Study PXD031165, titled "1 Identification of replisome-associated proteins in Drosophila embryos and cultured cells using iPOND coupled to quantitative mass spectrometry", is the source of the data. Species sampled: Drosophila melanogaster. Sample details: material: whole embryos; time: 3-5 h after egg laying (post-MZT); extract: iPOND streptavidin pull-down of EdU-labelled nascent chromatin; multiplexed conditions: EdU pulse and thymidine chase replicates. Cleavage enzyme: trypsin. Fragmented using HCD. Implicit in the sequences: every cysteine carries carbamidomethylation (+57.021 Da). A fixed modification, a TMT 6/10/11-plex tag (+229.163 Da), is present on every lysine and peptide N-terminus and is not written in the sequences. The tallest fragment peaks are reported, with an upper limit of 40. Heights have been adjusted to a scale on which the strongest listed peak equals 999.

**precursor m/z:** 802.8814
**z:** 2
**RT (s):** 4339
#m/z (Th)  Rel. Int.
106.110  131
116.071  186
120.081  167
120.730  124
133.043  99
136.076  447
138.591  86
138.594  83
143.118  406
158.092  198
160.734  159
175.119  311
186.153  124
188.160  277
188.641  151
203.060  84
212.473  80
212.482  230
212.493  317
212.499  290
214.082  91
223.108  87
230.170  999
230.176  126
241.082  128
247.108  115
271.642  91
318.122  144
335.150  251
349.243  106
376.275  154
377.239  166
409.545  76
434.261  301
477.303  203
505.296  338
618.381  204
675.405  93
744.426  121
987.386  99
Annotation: 175.119: y1 +R, 335.150: y2 +C, 987.386: y8, 377.239: b1 +F, 434.261: b2 +G, 505.296: b3 +A, 618.381: b4 +I, 675.405: b5 +G, 158.092: y1-17, 318.122: y2-17, 744.426: b6-18, 349.243: a1, 477.303: a3, 120.081: immonium F, 133.043: immonium C(cam), 136.076: immonium Y, 230.170: whole tag
Leading candidate: FGAIGSSYEECR
Match confidence: 99%
Calculated monoisotopic mass: 1603.7503 Da; Precursor error: -1.3 ppm; Intensity explained: 54%; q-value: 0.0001; Order not fixed by the main ion series: S6-E10